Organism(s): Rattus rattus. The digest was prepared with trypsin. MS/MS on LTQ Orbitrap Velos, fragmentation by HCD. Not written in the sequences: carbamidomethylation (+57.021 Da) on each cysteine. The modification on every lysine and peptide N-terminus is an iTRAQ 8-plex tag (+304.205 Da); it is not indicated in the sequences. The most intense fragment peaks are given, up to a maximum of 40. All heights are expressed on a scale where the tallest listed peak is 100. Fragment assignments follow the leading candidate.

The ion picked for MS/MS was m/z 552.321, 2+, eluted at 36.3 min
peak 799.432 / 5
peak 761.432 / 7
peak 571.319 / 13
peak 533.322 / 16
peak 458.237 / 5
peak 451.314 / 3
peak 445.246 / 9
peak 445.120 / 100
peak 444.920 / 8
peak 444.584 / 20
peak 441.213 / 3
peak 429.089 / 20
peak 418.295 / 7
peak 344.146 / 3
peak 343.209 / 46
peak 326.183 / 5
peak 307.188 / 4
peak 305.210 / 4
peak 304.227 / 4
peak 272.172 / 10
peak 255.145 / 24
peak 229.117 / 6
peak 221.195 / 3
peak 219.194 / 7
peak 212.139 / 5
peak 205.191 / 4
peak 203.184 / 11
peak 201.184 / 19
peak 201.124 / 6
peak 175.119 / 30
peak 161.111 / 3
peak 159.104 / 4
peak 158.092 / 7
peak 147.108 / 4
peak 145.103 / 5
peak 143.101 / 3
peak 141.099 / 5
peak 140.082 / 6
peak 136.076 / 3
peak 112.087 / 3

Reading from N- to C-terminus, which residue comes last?
The residue is arginine (R).

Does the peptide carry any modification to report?
Negative.

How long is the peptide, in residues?
Number of residues: 7.

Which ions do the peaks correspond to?
343.209 → y3
175.119 → y1
255.145 → y2-NH3
533.322 → b2
571.319 → y5
272.172 → y2
158.092 → y1-NH3
418.295 → b1
761.432 → b4
326.183 → y3-NH3
458.237 → y4
305.210 → tag ion
112.087 → R-NH3 immonium
344.146 → int DID
441.213 → y4-NH3

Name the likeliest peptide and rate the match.
1. LDIDAPR (prob. 99%)

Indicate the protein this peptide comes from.
SEC14-like protein 1 (Sec14l1, A6HL08, Rattus norvegicus), residues 61 to 67.

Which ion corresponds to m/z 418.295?
What appears at m/z 418.295 is b1, namely the first residue (L), charge 1+.

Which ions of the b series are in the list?
b1, b2 and b4.